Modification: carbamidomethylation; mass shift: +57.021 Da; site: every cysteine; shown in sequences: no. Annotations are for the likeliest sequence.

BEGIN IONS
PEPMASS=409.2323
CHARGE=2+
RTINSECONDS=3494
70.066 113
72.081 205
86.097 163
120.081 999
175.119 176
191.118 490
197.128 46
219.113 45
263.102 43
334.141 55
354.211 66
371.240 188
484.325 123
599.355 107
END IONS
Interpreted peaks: 175.119 is y1 | 371.240 is y3 | 484.325 is y4 | 599.355 is y5 | 219.113 is b2 | 334.141 is b3 | 354.211 is y3-NH3 | 191.118 is a2 | 197.128 is int(PV) | 263.102 is int(FD) | 70.066 is Imm-P | 72.081 is Imm-V | 86.097 is Imm-L/I | 120.081 is Imm-F
Peptide: AFDLPVR [almost certain]
Mods: none
Elemental formula: C38H60N10O10
Theoretical neutral mass: 816.4494 Da
Precursor error: +0.8 ppm
Cleavages seen: 4 of 6
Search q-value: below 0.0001
Neutral mass: 816.450 Da
Order not fixed by the main ion series: A1-F2, P5-V6

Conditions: The proteins underwent trypsin digestion. The spectra were recorded on Q Exactive HF.